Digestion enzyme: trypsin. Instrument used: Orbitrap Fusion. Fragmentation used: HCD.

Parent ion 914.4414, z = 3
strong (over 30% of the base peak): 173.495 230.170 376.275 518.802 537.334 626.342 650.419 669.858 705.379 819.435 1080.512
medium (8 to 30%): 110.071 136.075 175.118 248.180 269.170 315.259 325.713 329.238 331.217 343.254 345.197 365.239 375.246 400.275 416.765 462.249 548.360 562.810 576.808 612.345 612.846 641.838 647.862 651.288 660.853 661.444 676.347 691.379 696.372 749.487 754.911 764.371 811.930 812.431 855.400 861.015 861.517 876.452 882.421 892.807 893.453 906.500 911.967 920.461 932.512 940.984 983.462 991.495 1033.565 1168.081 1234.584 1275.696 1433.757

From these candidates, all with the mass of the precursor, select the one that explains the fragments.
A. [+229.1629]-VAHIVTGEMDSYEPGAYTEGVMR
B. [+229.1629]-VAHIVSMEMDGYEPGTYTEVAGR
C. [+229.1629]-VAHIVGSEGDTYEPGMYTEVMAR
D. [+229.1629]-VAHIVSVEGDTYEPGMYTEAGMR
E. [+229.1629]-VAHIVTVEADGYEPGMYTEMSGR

The answer is A, [+229.1629]-VAHIVTGEMDSYEPGAYTEGVMR. b and y ion matches: 15 for A, 9 for B, 9 for C, 9 for D and 9 for E.

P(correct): 0.99
What each peak is:
mz,ion
230.170,whole tag
1080.512,y10
537.334,b3
650.419,b4
518.802,b8^2+
175.118,y1
749.487,b5
136.075,immonium Y
269.170,b3^2+
325.713,b4^2+
110.071,immonium H
676.347,b11-H2O^2+
400.275,b2
375.246,b5^2+
983.462,y9
416.765,b6-H2O^2+
462.249,y4
855.400,y7
329.238,b1
641.838,b10^2+